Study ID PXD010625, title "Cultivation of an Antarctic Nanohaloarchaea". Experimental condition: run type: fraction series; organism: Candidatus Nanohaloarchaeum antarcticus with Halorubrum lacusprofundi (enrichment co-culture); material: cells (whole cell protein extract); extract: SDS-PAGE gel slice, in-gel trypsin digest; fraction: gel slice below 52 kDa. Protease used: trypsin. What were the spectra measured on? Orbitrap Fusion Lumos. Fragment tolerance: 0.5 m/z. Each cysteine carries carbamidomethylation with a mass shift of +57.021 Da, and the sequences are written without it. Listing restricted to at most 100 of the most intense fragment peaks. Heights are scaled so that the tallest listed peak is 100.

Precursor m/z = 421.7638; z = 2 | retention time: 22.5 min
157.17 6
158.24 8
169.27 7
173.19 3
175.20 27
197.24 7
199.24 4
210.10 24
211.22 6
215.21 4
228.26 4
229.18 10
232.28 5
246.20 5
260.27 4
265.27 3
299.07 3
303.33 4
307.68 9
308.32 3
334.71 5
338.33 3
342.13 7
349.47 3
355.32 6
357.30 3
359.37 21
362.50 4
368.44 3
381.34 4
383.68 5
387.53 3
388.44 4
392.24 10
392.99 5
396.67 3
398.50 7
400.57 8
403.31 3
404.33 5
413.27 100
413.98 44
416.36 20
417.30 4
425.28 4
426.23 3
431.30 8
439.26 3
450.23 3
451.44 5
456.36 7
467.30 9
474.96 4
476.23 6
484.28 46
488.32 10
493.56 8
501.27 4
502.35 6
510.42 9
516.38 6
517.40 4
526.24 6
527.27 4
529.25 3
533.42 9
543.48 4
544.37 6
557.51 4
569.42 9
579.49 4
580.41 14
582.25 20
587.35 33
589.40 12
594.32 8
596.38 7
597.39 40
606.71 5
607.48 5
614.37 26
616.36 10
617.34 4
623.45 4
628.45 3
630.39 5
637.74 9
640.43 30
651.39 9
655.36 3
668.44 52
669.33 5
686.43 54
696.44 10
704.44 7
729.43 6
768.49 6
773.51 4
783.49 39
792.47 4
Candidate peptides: {"RVVELAR": "99%"}
PTMs: none; Elemental formula: C36H67N13O10; Error: -0.4 ppm; Share of listed intensity explained: 34%; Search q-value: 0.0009; Precursor neutral mass: 841.513 Da; Residues whose order the peaks leave open: none
Matched peaks:
m/z 157.17: y1-H2O
m/z 175.20: y1
m/z 229.18: y2-NH3
m/z 246.20: y2
m/z 338.33: b3-NH3
m/z 355.32: b3
m/z 359.37: y3
m/z 467.30: b4-NH3
m/z 484.28: b4
m/z 488.32: y4
m/z 569.42: a5 or y5-H2O
m/z 580.41: b5-NH3
m/z 587.35: y5
m/z 597.39: b5
m/z 651.39: b6-NH3
m/z 668.44: b6
m/z 686.43: y6